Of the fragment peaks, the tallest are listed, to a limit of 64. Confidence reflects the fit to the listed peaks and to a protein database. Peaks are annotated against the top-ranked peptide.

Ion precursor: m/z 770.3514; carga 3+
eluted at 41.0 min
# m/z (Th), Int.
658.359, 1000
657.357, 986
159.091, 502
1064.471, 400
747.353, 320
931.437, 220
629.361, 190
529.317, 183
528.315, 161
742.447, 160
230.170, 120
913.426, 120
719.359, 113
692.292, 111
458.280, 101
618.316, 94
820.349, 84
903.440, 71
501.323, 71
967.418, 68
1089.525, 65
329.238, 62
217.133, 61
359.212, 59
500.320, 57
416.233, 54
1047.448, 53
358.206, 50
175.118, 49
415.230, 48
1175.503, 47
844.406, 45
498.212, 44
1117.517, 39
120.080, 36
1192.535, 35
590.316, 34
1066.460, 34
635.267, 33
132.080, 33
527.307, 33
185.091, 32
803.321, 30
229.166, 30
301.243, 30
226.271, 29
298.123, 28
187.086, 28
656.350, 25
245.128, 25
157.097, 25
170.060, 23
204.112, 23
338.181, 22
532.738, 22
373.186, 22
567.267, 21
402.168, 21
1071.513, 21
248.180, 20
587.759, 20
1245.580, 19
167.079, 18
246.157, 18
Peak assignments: immonium W 159.091, y8 1064.471, b4 747.353, b6 931.437, tag ion 230.170, b6-H2O 913.426, a4 719.359, y5 692.292, b2 458.280, b3 618.316, y6 820.349, a6 903.440, y7 967.418, a7 1089.525, b1 329.238, int PF-CO 217.133, y8-NH3 1047.448, y1 175.118, y9-NH3 1175.503, b5 844.406, y3 498.212, b7 1117.517, immonium F 120.080, y9 1192.535, a3 590.316, y4 635.267, int PS 185.091, y6-NH3 803.321, a1 301.243, int PF 245.128, int PS-CO 157.097, y2 338.181, y8^2 532.738, int QPF 373.186, int PFQGH 567.267, y6-NH3^2 402.168, b8 1245.580
Match: [+229.1629]-VEC[+57.0215]EPSWQPFQGHC[+57.0215]YR
Estimated confidence: very high
Other candidates: -
Molecular formula: C99[13C]4H146N27[15N]O29S2; Intensity explained: 48%; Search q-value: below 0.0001; Taxon: Homo sapiens; Order taken from the database: none

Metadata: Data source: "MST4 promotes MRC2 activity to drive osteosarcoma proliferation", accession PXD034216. The biological source of the sample is Homo sapiens. The sample: strain: SaOS-2; material: osteosarcoma cells; tmt mix: MST4 overexpression and empty vector control, three replicates each. Enzymatic digestion was performed using trypsin. Which instrument and fragmentation? Orbitrap Fusion and HCD.